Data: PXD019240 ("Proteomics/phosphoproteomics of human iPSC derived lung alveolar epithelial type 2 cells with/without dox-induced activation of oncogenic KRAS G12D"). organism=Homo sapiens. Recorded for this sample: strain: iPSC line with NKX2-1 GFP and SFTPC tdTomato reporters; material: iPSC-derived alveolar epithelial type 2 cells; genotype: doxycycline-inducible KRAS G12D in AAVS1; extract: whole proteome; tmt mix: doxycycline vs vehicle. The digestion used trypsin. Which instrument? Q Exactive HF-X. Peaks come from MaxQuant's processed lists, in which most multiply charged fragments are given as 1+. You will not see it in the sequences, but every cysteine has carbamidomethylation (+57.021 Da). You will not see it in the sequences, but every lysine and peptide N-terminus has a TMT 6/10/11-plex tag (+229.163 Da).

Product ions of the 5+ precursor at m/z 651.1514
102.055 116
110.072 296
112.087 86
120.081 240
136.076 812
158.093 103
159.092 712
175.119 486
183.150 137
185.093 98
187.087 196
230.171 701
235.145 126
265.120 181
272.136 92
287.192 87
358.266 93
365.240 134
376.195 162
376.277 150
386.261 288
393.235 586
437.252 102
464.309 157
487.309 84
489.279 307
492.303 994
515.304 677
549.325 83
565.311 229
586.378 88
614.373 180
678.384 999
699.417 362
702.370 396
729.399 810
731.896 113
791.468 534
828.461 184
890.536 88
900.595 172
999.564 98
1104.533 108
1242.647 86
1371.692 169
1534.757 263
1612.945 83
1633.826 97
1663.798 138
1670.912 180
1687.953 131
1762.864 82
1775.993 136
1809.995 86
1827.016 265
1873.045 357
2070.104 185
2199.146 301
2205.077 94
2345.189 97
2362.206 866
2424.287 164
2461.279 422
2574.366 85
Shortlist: {"YVWLVYEQDRPLKCDEPILSNR": "99%"}
Calculated mass: 3250.7214 Da
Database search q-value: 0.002
Protein: Phosphatidylethanolamine-binding protein 1 (PEBP1, P30086)
Position in protein: 120-141
Taxon: Homo sapiens
Residues whose order the peaks leave open: Q8-D9, P11-D15, P17-I18, S20-N21
Peak annotations:
102.055 116 imm E
110.072 296 none
112.087 86 imm R-NH3
120.081 240 none
136.076 812 imm Y
158.093 103 y1-NH3
159.092 712 imm W
175.119 486 y1
183.150 137 none
185.093 98 none
187.087 196 none
230.171 701 tag ion
235.145 126 none
265.120 181 none
272.136 92 y2-NH3
287.192 87 none
358.266 93 none
365.240 134 a1
376.195 162 y3
376.277 150 none
386.261 288 none
393.235 586 b1
437.252 102 none
464.309 157 a2
487.309 84 none
489.279 307 y4
492.303 994 b2
515.304 677 none
549.325 83 none
565.311 229 none
586.378 88 none
614.373 180 none
678.384 999 b3
699.417 362 y6
702.370 396 none
729.399 810 none
731.896 113 none
791.468 534 b4
828.461 184 y7
890.536 88 b5
900.595 172 none
999.564 98 none
1104.533 108 none
1242.647 86 none
1371.692 169 none
1534.757 263 none
1612.945 83 none
1633.826 97 none
1663.798 138 none
1670.912 180 y12
1687.953 131 none
1762.864 82 none
1775.993 136 none
1809.995 86 y13-NH3
1827.016 265 y13
1873.045 357 none
2070.104 185 y15
2199.146 301 y16
2205.077 94 none
2345.189 97 y17-NH3
2362.206 866 y17
2424.287 164 b15
2461.279 422 y18
2574.366 85 y19